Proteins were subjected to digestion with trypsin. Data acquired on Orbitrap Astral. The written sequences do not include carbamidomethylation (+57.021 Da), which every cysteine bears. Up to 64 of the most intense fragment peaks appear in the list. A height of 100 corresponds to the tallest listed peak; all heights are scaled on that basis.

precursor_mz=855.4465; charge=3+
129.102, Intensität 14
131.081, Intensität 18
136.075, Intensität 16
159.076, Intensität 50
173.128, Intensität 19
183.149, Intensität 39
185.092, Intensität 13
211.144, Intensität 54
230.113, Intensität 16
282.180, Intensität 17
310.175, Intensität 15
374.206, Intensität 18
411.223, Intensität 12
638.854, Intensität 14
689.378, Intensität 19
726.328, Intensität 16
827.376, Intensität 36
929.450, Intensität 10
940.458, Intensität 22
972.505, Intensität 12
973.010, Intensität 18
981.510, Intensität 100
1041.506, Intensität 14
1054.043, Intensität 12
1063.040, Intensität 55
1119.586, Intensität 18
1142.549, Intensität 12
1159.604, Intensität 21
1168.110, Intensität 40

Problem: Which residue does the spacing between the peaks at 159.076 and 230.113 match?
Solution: The difference is 71.037, which corresponds to alanine (A), residue mass 71.037.

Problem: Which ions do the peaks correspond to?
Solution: y1-H2O 129.102, a2 131.081, immonium Y 136.075, b2 159.076, int(PL-CO) 183.149, int(PL) 211.144, b3 230.113, int(APL) 282.180, y2 310.175, int(PLY) 374.206, y3 411.223, y6 726.328, y7 827.376, y8 940.458, y18-H2O++ 972.505, y18-H2O++ M+1 973.010, y18++ 981.510, y9 1041.506, y19-H2O++ 1054.043, y19++ 1063.040, y20++ 1119.586, y10 1142.549, y21-NH3++ 1159.604, y21++ 1168.110

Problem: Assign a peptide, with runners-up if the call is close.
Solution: SAAPLYPVRPEVAATTLTDEATYK (99%)

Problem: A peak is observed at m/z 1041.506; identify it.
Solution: You are looking at y9 at m/z 1041.506, which corresponds to the last 9 residues (TLTDEATYK), charge 1+.